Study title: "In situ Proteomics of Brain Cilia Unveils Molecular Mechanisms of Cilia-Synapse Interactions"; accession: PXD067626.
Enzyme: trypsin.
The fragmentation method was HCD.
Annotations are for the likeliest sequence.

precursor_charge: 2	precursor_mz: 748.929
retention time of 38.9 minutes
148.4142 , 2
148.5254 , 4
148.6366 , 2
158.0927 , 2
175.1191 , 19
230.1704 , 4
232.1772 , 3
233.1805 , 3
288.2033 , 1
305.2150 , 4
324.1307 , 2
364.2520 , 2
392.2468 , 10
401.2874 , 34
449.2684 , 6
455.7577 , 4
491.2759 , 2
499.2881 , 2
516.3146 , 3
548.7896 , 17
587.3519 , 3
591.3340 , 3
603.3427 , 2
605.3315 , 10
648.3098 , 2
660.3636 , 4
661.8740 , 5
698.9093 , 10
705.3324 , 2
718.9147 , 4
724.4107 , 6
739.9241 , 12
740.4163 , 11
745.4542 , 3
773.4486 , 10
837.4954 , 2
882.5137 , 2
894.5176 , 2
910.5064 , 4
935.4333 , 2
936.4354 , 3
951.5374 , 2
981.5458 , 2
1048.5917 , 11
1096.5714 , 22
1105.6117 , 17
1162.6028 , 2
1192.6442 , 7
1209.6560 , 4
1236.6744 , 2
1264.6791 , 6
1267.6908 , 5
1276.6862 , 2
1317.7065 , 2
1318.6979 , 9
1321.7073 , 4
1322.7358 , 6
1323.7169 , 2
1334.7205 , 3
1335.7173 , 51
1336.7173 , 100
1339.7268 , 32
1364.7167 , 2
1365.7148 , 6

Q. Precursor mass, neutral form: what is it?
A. First m/z − 1.00728, then × 2: 1495.843 Da.

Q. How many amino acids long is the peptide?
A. Residue count: 12.

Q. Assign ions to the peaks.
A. 175.1191 = y(1) +R | 288.2033 = y(2) +L | 401.2874 = y(3) +L | 516.3146 = y(4) +D | 587.3519 = y(5) +A | 724.4107 = y(6) +H | 837.4954 = y(7) +L | 894.5176 = y(8) +G | 951.5374 = y(9) +G | 1048.5917 = y(10) +P | 1105.6117 = y(11) +G | 392.2468 = b(1) +[TMTpro]-S | 449.2684 = b(2) +G | 603.3427 = b(4) +PG | 660.3636 = b(5) +G | 773.4486 = b(6) +L | 910.5064 = b(7) +H | 455.7577 = b(7)²⁺ | 981.5458 = b(8) +A | 491.2759 = b(8)²⁺ | 1096.5714 = b(9) +D | 548.7896 = b(9)²⁺ | 1209.6560 = b(10) +L | 605.3315 = b(10)²⁺ | 1322.7358 = b(11) +L | 661.8740 = b(11)²⁺ | 158.0927 = y(1)-NH3 | 499.2881 = y(4)-NH3 | 364.2520 = a(1) | 745.4542 = a(6) | 882.5137 = a(7) | 739.9241 = p-H2O²⁺ | 740.4163 = p-NH3²⁺ | 324.1307 = internal-HAD | 305.2150 = intact tag

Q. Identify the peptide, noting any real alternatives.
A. [TMTpro]-SGPGGLHADLLR 0.99

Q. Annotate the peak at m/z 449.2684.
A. The peak at m/z 449.2684 is b(2): the first 2 residues (SG), charge 1+.